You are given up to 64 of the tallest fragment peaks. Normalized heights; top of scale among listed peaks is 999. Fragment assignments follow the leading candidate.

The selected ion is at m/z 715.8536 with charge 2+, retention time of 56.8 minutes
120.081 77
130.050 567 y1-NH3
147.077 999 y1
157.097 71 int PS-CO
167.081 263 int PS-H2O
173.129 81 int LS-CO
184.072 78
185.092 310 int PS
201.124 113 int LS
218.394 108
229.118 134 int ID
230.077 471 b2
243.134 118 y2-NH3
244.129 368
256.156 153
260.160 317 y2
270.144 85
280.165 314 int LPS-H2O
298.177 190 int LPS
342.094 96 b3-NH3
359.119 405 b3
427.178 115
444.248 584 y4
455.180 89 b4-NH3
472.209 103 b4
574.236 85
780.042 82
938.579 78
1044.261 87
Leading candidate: NDELSSIDLPSLQ - near certain
Monoisotopic mass: 1429.6937 Da
Precursor error: -0.7 ppm
Bond coverage: 6 of 12
Neutral mass: 1429.693 Da
Cleavage: one end was not made by the enzyme
Residues whose order the peaks leave open: N1-D2, S5-L9, P10-S11

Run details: Experimental condition: material: conidial surface peptides (trypsin shaving); medium: potato dextrose agar. The protein sample was treated with trypsin for digestion. MS used: Q Exactive HF.